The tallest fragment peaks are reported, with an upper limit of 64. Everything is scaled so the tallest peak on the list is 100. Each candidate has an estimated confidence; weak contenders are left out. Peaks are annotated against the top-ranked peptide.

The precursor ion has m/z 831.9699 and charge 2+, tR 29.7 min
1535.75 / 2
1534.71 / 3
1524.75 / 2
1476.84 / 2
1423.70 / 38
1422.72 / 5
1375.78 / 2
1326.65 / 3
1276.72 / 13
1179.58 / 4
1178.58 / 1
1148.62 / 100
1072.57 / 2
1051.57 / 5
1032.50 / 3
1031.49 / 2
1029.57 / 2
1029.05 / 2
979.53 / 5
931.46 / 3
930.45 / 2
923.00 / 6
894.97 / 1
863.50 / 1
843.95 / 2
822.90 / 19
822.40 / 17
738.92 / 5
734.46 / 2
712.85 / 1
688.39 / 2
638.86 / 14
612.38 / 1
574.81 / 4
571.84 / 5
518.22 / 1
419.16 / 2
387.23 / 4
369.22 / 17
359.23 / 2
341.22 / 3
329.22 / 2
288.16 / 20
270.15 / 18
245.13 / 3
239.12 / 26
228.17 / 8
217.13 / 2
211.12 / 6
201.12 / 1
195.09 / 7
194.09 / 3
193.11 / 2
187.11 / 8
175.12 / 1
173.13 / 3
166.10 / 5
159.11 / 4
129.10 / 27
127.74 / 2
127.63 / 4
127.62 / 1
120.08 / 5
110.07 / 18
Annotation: 175.12 [y_1], 734.46 [y_6], 863.50 [y_7], 1051.57 [y_9], 1148.62 [y_10], 574.81 [y_10^2+], 1276.72 [y_11], 638.86 [y_11^2+], 1375.78 [y_12], 688.39 [y_12^2+], 1476.84 [y_13], 738.92 [y_13^2+], 187.11 [b_2], 288.16 [b_3], 387.23 [b_4], 612.38 [b_6], 245.13 [y_2-NH3], 270.15 [b_3-H2O], 369.22 [b_4-H2O], 159.11 [a_2], 359.23 [a_4], 173.13 [int. VT-CO], 201.12 [int. VT], 228.17 [int. VK], 329.22 [int. TVK], 120.08 [immonium F]
Peptide matches:
- SVTVKPGMELFIVSR (prob. 0.99)
Error: +4.7 ppm | Cleavages seen: 8 of 14 | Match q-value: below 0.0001 | Precursor neutral mass: 1661.925 Da

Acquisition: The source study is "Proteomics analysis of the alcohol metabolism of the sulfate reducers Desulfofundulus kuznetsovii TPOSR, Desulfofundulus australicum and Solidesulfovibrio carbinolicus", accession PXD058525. Sample conditions: material: cells; genotype: wild type; treatment: electron donor: ethanol; dose: 20 mM; medium: sulfate basal medium with cobalt and vitamin B12; time: mid-exponential phase. Protein cleavage by trypsin. Setup: Orbitrap Exploris 480, HCD.